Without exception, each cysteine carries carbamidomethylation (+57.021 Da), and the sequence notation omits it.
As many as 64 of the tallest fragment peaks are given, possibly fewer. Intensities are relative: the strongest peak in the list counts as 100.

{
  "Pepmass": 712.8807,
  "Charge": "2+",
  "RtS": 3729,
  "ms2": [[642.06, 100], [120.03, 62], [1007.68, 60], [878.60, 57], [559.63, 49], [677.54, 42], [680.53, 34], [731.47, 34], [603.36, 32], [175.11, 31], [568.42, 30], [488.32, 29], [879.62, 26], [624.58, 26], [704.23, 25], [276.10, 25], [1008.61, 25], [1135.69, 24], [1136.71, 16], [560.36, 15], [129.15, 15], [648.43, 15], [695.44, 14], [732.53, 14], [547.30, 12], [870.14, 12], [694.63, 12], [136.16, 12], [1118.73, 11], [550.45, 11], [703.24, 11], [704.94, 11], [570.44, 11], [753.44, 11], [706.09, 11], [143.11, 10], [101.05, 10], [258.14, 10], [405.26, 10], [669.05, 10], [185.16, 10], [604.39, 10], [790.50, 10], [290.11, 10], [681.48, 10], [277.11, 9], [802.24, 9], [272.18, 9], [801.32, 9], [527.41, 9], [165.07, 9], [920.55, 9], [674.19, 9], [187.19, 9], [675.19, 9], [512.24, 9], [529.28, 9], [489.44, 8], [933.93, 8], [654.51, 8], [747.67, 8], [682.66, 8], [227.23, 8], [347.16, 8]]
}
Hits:
1. AAFQEFKDSLLR - very strong
Modified residues: none; Monoisotopic mass: 1423.7460 Da; Precursor mass error: +0.6 ppm; Share of listed intensity explained: 55%; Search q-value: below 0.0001; Species: Toxoplasma gondii; Neutral mass: 1423.747 Da; Residues whose order the peaks leave open: S9-L11
Fragment annotation: 120.03 F immonium, 143.11 b2, 175.11 y1, 272.18 b3-18, 290.11 b3, 488.32 y4, 489.44 y4 M+1, 529.28 b5-18, 547.30 b5, 568.42 y9^2, 603.36 y5, 604.39 y5 M+1, 642.06 y10^2, 677.54 y11^2, 731.47 y6, 732.53 y6 M+1, 878.60 y7, 879.62 y7 M+1, 1007.68 y8, 1008.61 y8 M+1, 1135.69 y9, 1136.71 y9 M+1

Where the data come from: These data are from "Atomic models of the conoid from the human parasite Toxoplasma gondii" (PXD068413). Material from Toxoplasma gondii was analysed. The digesting enzyme was trypsin. Recorded on Orbitrap Eclipse. Fragment masses are of low resolution, good to about 0.5 m/z.